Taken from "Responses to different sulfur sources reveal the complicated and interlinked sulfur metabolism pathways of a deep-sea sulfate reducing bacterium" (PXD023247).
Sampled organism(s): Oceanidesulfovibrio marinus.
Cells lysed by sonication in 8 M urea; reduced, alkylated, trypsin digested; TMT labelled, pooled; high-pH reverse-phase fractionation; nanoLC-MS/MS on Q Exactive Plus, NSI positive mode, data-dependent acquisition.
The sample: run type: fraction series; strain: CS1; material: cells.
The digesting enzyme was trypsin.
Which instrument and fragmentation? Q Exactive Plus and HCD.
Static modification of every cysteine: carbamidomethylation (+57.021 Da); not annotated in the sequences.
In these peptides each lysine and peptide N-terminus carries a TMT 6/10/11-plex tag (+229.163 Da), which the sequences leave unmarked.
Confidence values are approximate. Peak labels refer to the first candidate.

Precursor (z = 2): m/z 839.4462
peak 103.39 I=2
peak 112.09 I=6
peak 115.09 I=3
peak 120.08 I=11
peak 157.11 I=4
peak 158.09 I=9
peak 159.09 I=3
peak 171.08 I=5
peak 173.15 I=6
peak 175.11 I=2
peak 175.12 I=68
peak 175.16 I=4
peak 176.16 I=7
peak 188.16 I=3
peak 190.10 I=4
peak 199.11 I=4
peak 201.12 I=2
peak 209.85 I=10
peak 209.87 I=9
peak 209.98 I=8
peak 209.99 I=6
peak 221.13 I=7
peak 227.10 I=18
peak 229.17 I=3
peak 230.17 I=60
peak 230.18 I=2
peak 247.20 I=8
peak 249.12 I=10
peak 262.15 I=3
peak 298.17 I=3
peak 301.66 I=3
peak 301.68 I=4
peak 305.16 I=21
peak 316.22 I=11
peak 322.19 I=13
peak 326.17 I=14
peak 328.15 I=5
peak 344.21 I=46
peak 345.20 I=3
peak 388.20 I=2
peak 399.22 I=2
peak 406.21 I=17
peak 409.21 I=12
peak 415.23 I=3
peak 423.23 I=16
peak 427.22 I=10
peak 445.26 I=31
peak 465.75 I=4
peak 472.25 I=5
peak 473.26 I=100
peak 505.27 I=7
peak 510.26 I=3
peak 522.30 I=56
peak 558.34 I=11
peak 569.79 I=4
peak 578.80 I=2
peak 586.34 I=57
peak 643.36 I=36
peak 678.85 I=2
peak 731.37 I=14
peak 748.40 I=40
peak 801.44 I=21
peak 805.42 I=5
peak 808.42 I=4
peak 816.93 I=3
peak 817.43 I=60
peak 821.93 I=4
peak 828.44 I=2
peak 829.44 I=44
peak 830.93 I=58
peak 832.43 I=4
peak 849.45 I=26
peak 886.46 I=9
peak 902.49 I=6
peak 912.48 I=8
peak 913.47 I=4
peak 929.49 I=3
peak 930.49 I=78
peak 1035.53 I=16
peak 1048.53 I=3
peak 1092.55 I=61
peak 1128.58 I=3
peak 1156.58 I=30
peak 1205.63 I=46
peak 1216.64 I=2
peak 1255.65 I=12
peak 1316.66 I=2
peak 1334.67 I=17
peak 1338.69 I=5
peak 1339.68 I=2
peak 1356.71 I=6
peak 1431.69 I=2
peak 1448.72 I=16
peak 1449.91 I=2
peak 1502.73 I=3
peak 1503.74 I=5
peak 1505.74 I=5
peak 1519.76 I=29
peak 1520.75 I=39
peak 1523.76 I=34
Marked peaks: y1 +R 175.12; y2 +F 322.19; y3 +T 423.23; y4 +V 522.30; y6 +PE 748.40; y7 +T 849.45; y8 +W 1035.53; y9 +G 1092.55; y10 +L 1205.63; y11 +E 1334.67; b1 +N 344.21; b2 +E 473.26; b3 +L 586.34; b4 +G 643.36; b5 +W 829.44; b6 +T 930.49; b8 +PE 1156.58; b9 +V 1255.65; b10 +T 1356.71; y1-H2O 157.11; y1-NH3 158.09; y2-NH3 305.16; y3-NH3 406.21; y4-NH3 505.27; y6-NH3 731.37; y7-NH3 832.43; y11-H2O 1316.66; b6-H2O 912.48; b6-NH3 913.47; b10-H2O 1338.69; b10-NH3 1339.68; a1 316.22; a2 445.26; a3 558.34; a5 801.44; a6 902.49; p-NH3^2 830.93; internal-TP 199.11; internal-VT 201.12; internal-TF-CO 221.13; internal-PE 227.10; internal-TF 249.12; internal-PEV 326.17; internal-TPE 328.15; internal-TPEV 427.22; imm R-NH3 112.09; imm F 120.08; imm W 159.09; whole tag 230.17
ID: NELGWTPEVTFR [99%]
Elemental formula: C74[13C]4H117N18[15N]O22
Calculated monoisotopic mass: 1676.8725 Da
Explained intensity: 76%
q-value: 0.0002
From protein: GDP-mannose 4,6-dehydratase (gmd, A0A6P1ZKI0)
Species: Oceanidesulfovibrio marinus
Precursor neutral mass: 1676.878 Da
Order taken from the database: P7-E8